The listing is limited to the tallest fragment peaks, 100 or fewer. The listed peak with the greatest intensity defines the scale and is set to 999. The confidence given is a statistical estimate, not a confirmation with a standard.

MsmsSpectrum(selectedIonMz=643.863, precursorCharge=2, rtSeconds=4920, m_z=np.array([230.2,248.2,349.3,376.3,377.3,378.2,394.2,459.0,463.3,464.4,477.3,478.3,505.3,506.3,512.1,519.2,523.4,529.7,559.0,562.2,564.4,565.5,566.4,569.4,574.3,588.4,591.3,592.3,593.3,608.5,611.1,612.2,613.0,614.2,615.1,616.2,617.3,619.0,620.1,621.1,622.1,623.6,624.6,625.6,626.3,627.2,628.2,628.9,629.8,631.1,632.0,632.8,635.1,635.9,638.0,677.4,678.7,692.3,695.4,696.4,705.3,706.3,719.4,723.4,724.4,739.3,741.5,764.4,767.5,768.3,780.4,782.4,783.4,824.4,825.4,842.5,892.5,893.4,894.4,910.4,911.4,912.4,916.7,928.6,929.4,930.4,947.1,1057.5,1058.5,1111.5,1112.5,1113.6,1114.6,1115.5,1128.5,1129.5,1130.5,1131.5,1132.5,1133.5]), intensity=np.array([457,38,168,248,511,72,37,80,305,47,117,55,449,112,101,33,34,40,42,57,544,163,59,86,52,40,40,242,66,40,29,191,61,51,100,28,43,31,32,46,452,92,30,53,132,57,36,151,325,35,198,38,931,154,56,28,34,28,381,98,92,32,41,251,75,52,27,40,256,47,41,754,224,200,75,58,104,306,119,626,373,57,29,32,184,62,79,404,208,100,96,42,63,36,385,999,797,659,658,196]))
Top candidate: (+229.16)-FQSMTSK(+229.16) - very strong, 99%
Mods: a TMT 6/10/11-plex tag on the N-terminus and a TMT 6/10/11-plex tag on K7 | Share of listed intensity explained: 42% | Bond coverage: 6 of 6 | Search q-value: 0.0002 | Organism: Homo sapiens | Residues the ladder does not order: none
Explained peaks: 635.1 -> prec-18^2; 782.4 -> y5; 910.4 -> y6; 564.4 -> y3 or a3; 377.3 -> b1; 505.3 -> b2; 695.4 -> y4; 893.4 -> b6-18; 463.3 -> y2; 723.4 -> b4; 376.3 -> y1; 592.3 -> b3; 783.4 -> y5 isotope; 824.4 -> b5; 349.3 -> a1; 477.3 -> a2; 506.3 -> b2 isotope; 892.5 -> y6-18; 696.4 -> y4 isotope; 705.3 -> b4-18; 724.4 -> b4 isotope; 825.4 -> b5 isotope; 378.2 -> b1 isotope; 593.3 -> b3 isotope; 574.3 -> b3-18; 464.4 -> y2 isotope; 764.4 -> y5-18; 677.4 -> y4-18

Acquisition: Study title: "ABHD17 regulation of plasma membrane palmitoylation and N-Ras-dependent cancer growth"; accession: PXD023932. organism=Homo sapiens. Sample details: strain: OCI-AML3; material: cells. Proteolytic enzyme: trypsin. The experiment used CID for fragmentation. MS2 resolution: low (0.5 m/z tolerance).